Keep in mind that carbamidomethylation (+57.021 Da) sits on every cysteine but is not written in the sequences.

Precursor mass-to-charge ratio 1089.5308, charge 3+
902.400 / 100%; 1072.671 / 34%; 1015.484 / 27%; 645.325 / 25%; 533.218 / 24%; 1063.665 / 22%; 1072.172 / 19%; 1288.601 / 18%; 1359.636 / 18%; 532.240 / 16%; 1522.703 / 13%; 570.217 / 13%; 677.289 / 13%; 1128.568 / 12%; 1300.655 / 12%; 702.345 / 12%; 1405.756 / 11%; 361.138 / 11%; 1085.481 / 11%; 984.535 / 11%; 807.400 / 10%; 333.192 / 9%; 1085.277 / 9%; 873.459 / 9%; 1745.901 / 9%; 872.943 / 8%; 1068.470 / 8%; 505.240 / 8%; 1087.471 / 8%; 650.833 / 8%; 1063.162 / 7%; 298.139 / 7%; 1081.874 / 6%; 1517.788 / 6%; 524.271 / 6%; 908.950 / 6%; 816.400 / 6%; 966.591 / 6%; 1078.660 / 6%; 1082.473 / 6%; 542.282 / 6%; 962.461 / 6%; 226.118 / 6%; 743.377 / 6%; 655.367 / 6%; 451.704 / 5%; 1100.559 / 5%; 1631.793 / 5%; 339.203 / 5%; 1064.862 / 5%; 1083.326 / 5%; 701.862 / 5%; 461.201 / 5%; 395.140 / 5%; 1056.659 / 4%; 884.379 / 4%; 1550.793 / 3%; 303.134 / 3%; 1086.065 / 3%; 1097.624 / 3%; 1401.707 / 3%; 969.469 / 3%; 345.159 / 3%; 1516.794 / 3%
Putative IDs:
1. PAEYALGPYQPITTELYACILPQGDGDWK | confident, 99%
Bond coverage: 18 of 28
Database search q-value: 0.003
Protein's organism: Synechocystis sp.
Observed mass: 3265.571 Da
Ion assignments:
m/z 226.12: int. QP
m/z 298.14: b3
m/z 333.19: y2
m/z 339.20: int. QPI
m/z 345.16: int. ACI
m/z 395.14: int. YAC
m/z 451.70: y8 2+
m/z 461.20: b4
m/z 505.24: y4
m/z 532.24: b5
m/z 542.28: int. PITTE
m/z 570.22: int. PQGDGD
m/z 645.33: b6
m/z 655.37: int. PITTEL
m/z 677.29: y6
m/z 702.35: b7
m/z 902.40: y8
m/z 962.46: b9
m/z 1015.48: y9
m/z 1128.57: y10
m/z 1288.60: y11
m/z 1300.66: b12
m/z 1359.64: y12
m/z 1401.71: b13
m/z 1522.70: y13
m/z 1631.79: b15

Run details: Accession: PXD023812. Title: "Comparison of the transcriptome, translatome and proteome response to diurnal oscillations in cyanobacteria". Source organism: Synechocystis sp. PCC 6803 substr. GT-I. Conditions of this sample: strain: PCC 6803 substrain GT-I; material: cells; medium: BG-11; setting: turbidostat photobioreactor, artificial day-night light regime, 7% CO2. Digested with trypsin. Data were collected with HCD fragmentation on Q Exactive HF.